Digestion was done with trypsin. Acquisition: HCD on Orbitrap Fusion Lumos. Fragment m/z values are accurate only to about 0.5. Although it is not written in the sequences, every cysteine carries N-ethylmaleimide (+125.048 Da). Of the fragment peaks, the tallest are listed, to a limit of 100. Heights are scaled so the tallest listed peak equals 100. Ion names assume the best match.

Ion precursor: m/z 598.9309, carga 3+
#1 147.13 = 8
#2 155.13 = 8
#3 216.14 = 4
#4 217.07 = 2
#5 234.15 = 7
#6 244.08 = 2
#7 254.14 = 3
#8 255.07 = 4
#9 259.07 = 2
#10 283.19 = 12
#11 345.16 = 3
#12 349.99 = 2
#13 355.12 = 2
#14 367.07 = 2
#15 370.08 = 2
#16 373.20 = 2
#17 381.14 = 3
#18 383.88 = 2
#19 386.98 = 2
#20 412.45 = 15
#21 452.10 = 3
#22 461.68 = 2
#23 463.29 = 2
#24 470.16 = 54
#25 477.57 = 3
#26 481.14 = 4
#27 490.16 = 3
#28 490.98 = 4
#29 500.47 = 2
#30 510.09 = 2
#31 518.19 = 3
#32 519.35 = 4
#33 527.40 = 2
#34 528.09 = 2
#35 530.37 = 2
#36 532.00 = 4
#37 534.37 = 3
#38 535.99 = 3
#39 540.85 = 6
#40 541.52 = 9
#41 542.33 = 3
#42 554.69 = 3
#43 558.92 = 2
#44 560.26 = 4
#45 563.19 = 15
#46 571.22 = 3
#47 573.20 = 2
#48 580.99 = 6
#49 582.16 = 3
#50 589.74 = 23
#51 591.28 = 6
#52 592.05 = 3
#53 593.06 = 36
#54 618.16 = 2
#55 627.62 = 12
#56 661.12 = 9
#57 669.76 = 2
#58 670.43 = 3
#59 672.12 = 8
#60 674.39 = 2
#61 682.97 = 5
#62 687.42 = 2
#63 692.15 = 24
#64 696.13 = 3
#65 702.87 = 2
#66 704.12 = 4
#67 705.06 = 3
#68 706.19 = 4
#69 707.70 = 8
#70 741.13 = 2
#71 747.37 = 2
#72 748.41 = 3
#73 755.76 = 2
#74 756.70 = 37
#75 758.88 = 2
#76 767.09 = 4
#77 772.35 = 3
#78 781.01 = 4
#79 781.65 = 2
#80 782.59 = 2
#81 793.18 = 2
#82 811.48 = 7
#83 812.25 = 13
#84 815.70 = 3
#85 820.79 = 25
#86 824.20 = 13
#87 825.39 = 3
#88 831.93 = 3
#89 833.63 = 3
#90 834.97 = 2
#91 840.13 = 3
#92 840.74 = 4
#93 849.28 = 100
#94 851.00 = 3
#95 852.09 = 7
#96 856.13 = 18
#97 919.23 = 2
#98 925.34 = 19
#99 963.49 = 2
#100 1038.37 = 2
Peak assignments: y1 +K = 147.13, y2 +S = 234.15, y3 +F = 381.14, y7 = 824.20, y8(2+) +D = 470.16, y11(2+) +EAD = 627.62, y12(2+) +E = 692.15, y13(2+) +E = 756.70, y14(2+) +Q = 820.79, y15(2+) +G = 849.28, b2 +PG = 155.13, b3 +Q = 283.19, b6 +EEE = 670.43, b8 +AD = 856.13, b13(2+) = 707.70, y10(2+) or y5-H2O = 563.19, y14-H2O(2+) or y14-NH3(2+) = 812.25, precursor-H2O(3+) = 593.06, y7+i = 825.39
Best hit: PGQEEEADDRSEAFSK
ID confidence: 99%
Other contenders: nothing close
PTMs: none
Calculated monoisotopic mass: 1793.7704 Da
Bond coverage: 11 of 15
Measured neutral mass: 1793.771 Da
Stretches of unproven order: A7-D8, R10-A13